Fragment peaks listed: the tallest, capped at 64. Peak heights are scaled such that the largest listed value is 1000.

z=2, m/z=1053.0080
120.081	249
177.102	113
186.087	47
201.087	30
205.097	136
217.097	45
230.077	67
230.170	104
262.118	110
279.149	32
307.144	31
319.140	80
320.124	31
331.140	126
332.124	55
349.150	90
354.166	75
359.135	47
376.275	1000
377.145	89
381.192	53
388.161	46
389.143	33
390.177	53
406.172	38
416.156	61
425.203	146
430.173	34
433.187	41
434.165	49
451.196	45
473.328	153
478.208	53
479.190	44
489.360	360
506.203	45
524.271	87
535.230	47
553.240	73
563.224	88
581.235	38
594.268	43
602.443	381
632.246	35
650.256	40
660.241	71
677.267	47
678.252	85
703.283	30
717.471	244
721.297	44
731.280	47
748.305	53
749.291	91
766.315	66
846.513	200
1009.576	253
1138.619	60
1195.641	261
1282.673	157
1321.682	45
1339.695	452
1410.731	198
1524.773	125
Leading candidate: GDGFGFNAGSGEYEDLIK[TMT6plex] (secure, 99%)
PTMs: a TMT 6/10/11-plex tag on K18
Molecular formula: C91[13C]4H138N21[15N]O32
Error: +3.0 ppm
Intensity explained: 79%
Cleavages seen: 15 of 17
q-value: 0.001
Protein's organism: Oceanidesulfovibrio marinus
Order not shown by the fragments: G1-G3
Marked peaks:
120.081 F immonium
177.102 GF-CO internal
186.087 NA internal
205.097 GF internal
230.077 b3
230.170 cleaved tag
262.118 FN internal
319.140 GFN internal
320.124 DGF internal
349.150 a4
359.135 b4-H2O
376.275 y1
377.145 b4
390.177 GFNA internal
406.172 a5
416.156 b5-H2O
434.165 b5
489.360 y2
553.240 a6
563.224 b6-H2O
581.235 b6
602.443 y3
677.267 b7-H2O
678.252 b7-NH3
717.471 y4
748.305 b8-H2O
749.291 b8-NH3
766.315 b8
846.513 y5
1009.576 y6
1138.619 y7
1195.641 y8
1282.673 y9
1321.682 y10-H2O
1339.695 y10
1410.731 y11
1524.773 y12

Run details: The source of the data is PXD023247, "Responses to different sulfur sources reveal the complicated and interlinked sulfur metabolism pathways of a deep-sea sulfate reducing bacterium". The sample was sourced from Oceanidesulfovibrio marinus. Recorded for this sample: run type: fraction series; strain: CS1; material: cells. Enzyme used for proteolysis: trypsin. Peptides were fragmented with HCD and the spectra were recorded on Q Exactive Plus.